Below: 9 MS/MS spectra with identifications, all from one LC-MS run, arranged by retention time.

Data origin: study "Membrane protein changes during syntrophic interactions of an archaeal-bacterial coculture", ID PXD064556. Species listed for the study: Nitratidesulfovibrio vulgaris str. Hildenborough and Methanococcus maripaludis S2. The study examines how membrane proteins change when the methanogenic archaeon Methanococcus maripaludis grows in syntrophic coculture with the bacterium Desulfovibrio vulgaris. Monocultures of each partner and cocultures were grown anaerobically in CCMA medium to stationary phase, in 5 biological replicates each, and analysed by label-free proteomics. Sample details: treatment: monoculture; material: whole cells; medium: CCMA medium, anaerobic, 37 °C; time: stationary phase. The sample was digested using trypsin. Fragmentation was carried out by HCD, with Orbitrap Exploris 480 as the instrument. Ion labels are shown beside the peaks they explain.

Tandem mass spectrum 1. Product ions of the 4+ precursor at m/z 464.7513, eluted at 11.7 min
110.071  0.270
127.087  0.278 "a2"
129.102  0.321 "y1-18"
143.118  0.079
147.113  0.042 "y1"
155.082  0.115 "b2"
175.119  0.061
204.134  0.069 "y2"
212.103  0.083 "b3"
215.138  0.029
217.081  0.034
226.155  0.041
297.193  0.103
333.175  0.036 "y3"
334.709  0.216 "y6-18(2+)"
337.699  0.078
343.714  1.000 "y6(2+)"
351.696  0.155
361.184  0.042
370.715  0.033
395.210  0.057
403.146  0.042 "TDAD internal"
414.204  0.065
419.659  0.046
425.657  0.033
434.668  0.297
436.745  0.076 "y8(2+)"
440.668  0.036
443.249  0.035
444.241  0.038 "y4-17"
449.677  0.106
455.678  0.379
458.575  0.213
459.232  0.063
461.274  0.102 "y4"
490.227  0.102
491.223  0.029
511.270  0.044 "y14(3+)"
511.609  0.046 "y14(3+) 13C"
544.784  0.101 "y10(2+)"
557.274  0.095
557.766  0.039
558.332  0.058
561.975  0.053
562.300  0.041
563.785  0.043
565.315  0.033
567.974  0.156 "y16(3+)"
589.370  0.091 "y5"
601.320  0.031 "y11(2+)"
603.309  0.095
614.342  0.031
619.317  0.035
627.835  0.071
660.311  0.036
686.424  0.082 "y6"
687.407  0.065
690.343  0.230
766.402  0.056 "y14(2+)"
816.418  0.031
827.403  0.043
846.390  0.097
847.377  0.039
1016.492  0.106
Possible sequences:
#1 GPGLSDKITDADPKKEGK	very high

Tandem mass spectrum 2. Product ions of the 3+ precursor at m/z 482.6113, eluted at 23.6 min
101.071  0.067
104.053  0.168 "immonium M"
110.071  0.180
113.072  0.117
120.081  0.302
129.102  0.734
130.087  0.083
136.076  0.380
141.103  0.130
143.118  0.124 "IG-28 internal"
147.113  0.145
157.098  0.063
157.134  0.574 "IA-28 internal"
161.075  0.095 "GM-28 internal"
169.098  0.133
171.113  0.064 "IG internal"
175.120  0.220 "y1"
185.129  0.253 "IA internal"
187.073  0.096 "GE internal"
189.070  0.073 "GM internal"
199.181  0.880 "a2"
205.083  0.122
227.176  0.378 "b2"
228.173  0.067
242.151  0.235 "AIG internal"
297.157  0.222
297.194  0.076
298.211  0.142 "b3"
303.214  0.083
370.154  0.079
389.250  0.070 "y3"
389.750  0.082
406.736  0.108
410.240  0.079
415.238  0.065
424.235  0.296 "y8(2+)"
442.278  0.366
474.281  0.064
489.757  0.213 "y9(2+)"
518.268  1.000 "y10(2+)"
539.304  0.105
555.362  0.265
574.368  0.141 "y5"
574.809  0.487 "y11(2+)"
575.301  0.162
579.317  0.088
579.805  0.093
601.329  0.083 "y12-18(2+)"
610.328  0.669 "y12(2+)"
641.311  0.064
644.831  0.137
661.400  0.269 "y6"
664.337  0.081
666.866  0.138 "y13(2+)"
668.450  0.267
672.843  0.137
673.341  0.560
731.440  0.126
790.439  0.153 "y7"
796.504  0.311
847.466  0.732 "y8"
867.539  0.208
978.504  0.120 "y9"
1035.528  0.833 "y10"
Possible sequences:
#1 IIAIGMGESGKLTR	very high

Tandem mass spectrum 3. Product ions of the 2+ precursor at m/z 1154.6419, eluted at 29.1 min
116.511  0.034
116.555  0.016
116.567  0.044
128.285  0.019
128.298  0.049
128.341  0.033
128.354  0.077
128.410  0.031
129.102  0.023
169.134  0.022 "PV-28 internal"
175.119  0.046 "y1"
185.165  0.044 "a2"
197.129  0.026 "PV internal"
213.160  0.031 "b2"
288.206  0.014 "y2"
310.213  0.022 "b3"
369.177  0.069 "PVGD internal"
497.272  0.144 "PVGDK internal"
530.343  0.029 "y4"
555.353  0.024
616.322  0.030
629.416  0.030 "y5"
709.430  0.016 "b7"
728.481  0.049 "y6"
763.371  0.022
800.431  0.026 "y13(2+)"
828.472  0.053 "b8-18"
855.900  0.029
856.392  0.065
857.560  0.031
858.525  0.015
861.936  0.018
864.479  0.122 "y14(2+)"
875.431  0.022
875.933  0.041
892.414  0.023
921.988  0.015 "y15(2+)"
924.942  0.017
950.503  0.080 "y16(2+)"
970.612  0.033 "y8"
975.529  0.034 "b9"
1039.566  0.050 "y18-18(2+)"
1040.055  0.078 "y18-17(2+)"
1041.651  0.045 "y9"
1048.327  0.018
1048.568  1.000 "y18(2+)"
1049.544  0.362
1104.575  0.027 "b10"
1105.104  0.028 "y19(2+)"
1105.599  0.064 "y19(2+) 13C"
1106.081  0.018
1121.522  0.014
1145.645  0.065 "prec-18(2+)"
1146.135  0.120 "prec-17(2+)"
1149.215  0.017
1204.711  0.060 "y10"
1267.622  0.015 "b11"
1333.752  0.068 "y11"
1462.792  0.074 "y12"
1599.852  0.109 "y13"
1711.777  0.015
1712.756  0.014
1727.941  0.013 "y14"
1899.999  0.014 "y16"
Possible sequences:
#1 VIPVGDKHEEYALEVVNKLR	very high

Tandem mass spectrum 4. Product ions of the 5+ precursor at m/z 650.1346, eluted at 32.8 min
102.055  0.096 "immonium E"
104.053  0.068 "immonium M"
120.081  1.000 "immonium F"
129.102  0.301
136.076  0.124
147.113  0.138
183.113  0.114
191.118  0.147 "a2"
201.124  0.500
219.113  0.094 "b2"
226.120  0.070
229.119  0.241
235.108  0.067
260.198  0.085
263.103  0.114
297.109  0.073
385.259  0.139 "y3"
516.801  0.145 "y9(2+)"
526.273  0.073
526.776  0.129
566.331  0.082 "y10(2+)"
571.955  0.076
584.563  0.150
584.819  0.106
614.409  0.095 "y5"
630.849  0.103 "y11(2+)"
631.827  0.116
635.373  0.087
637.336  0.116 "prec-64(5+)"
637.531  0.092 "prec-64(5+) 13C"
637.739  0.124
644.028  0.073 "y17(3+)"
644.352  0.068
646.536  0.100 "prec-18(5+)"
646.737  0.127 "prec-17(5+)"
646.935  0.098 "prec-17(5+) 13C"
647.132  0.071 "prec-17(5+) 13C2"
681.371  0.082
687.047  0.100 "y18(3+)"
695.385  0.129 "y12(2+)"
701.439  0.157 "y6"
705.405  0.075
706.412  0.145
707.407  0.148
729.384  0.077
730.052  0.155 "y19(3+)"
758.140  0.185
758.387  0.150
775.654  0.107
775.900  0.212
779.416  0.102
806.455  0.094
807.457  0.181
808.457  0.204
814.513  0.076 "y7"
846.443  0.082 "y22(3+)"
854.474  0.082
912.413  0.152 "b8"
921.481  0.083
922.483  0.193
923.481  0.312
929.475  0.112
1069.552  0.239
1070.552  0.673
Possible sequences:
#1 FADKFTSDFEENKKAVEEVAM(+15.99)ISTKPLR	very high

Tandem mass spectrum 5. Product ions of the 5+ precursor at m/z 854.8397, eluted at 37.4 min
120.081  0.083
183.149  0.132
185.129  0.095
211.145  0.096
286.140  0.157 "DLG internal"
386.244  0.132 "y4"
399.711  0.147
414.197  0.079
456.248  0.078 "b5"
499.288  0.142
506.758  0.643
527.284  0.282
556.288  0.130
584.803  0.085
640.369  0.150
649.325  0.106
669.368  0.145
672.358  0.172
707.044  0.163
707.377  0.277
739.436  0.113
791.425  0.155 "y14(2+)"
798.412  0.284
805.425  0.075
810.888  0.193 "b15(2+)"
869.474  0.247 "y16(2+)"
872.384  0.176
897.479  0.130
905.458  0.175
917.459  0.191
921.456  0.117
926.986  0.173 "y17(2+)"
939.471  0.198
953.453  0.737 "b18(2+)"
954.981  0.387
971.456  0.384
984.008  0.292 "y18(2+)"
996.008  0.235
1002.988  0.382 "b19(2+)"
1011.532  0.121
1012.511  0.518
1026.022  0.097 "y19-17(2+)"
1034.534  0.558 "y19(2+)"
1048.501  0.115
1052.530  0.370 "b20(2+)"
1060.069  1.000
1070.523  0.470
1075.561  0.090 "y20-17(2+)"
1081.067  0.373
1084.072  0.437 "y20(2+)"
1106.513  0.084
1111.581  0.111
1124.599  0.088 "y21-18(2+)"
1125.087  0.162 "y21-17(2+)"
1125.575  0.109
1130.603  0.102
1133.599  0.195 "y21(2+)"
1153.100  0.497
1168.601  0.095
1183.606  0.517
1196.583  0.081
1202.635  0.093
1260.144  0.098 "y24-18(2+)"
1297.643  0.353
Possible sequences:
#1 STLGPKGM(+15.99)DKM(+15.99)LVDDLGDVVVTNDGVTILREMSVEHPAAK	high
Probable co-eluting peptide: IGRDGGIEVDVGEPIVVYRETIMGTSPEIEGK, 4+, precursor 854.69. Ions: b6 556.288, b7 669.368, y6 672.358, b8 798.412, b9 897.479, y9 917.459, b10 1012.511, y10 1048.501, b11 1111.581, b12 1168.601, b13 1297.643

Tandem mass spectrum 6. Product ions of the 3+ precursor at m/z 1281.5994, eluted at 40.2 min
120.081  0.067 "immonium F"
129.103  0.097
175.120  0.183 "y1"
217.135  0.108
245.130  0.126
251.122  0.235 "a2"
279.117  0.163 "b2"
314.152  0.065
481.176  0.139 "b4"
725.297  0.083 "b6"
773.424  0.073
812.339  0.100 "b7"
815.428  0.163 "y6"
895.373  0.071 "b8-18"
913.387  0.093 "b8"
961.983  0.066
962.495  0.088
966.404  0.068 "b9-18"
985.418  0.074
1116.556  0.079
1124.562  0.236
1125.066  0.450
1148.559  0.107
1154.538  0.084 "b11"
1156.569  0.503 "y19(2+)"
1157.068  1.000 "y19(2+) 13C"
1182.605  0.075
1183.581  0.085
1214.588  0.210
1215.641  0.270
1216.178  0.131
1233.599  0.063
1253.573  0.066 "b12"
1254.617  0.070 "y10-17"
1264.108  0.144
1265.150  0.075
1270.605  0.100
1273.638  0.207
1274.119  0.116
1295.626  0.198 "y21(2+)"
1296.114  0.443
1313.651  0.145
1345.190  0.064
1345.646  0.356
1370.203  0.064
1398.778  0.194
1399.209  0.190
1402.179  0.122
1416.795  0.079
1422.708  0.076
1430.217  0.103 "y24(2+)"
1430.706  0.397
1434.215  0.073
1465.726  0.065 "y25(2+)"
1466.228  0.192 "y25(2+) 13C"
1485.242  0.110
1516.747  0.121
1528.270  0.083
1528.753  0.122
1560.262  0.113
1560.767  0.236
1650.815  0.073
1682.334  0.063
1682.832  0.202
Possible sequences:
#1 MFSDPFSTAGLVYDPSMTTGFRYEVLDVM(+15.99)EHKR	high

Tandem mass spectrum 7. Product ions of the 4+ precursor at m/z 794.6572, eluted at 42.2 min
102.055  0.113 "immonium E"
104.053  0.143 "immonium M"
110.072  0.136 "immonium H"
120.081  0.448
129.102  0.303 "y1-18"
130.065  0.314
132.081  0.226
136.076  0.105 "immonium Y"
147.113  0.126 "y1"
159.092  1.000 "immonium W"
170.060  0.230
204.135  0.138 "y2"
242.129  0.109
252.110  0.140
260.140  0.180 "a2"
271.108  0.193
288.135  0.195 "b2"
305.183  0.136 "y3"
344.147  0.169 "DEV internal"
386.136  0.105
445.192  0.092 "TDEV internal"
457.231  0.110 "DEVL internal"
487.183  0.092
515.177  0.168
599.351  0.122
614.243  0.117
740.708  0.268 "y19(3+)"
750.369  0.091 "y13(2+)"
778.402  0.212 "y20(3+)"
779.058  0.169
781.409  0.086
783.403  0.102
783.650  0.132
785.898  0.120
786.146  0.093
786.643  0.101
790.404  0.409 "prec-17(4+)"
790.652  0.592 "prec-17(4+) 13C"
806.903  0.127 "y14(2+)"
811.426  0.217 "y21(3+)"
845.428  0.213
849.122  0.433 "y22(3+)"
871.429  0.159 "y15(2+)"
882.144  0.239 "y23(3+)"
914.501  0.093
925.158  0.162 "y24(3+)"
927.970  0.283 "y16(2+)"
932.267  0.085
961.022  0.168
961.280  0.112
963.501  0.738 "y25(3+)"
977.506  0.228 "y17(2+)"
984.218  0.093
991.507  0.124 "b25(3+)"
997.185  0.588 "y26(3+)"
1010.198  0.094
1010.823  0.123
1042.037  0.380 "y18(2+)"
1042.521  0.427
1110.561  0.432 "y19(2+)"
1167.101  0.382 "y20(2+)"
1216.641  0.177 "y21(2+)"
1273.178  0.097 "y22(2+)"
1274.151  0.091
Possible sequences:
#1 WTDEVLVLHEVLEIEKERAEAYSMTGK	very high

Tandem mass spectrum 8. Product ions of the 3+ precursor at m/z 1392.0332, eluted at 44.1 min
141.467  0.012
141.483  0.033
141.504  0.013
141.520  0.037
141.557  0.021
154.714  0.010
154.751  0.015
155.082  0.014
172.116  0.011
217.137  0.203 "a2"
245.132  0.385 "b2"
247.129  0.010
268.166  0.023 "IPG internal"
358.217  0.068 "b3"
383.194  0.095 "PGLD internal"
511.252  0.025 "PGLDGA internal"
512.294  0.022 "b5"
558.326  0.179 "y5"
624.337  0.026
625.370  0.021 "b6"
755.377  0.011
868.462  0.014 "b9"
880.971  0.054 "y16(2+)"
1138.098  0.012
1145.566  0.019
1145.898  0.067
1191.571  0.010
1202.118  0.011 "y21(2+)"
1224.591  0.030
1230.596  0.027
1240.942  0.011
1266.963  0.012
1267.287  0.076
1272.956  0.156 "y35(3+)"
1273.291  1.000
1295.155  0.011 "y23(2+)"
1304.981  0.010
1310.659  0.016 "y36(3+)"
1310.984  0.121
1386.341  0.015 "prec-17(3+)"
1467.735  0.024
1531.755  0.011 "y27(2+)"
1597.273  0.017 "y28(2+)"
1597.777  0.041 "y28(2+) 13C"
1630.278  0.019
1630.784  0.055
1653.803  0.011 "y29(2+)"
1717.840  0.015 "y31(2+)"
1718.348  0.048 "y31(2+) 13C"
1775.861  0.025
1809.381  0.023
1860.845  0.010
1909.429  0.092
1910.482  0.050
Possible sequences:
#1 MLIPGLDGAIMEMNVGEERELDLTAENAFGKRDPSQVK	high

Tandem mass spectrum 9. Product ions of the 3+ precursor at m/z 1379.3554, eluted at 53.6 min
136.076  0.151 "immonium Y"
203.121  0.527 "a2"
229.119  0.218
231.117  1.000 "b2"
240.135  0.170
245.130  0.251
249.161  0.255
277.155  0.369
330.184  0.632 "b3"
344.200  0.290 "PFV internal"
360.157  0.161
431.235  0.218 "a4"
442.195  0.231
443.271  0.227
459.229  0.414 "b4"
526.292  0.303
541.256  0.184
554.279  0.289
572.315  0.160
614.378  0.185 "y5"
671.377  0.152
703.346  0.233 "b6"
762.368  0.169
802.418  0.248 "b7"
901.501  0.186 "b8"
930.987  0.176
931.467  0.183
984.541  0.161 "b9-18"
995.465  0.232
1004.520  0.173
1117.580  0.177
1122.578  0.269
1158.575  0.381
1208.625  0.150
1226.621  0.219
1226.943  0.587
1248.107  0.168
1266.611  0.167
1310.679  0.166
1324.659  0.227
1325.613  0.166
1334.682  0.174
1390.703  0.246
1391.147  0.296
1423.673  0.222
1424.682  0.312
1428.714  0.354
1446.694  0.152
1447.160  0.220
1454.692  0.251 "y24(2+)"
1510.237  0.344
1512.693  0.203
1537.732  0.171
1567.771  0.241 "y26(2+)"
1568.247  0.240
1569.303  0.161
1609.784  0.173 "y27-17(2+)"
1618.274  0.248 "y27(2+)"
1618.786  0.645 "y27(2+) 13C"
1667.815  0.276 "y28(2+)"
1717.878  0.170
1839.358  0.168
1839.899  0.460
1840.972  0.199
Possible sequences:
#1 MVVEPFVVTILQNGDIFVHDYEESEENEKMPKKEI	high